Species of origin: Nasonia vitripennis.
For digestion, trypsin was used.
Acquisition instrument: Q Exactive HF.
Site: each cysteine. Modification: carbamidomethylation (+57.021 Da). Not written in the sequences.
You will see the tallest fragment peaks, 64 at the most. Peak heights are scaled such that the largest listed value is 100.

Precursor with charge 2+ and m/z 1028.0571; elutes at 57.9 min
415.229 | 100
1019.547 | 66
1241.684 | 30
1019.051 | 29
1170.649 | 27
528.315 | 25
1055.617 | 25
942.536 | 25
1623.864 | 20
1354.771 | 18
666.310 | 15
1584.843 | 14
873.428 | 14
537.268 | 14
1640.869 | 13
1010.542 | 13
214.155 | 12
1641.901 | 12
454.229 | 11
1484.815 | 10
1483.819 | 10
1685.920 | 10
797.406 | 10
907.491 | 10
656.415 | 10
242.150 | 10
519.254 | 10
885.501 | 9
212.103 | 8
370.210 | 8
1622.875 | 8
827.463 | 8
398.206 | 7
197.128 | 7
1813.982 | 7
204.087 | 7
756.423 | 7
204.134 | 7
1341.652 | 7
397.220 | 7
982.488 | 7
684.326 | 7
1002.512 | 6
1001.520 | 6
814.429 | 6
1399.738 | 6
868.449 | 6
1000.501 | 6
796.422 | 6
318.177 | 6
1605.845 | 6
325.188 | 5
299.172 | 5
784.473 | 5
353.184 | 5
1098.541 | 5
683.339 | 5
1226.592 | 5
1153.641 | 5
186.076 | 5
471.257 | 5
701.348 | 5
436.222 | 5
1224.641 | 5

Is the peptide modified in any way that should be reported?
No.

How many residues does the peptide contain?
20 residues long.

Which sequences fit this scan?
{"QLGATTELADLGTQKLPNGK": "99%"}

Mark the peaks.
y2+	204.13
int PN	212.10
a2+	214.16
b2+	242.15
b3+	299.17
y3+	318.18
int LPN	325.19
b4-NH3+	353.18
b4+	370.21
y4-H2O+	397.22
y4-NH3+	398.21
y4+	415.23
b5-NH3+	454.23
b5+	471.26
y5+	528.32
y6+	656.42
b7-H2O+	683.34
b7-NH3+	684.33
b7+	701.35
y7+	784.47
b8-H2O+	796.42
b8-NH3+	797.41
b8+	814.43
b9-NH3+	868.45
y18++	907.49
y9+	942.54
b10-H2O+	982.49
b10+	1000.50
precursor-H2O++	1019.05
precursor-NH3++	1019.55
y10+	1055.62
y11-NH3+	1153.64
y11+	1170.65
y12-NH3+	1224.64
y12+	1241.68
y13+	1354.77
y14+	1483.82
y14+ 13C	1484.82
y15+	1584.84
b16-H2O+	1622.88
b16-NH3+	1623.86
b16+	1640.87
y16+	1685.92
y18+	1813.98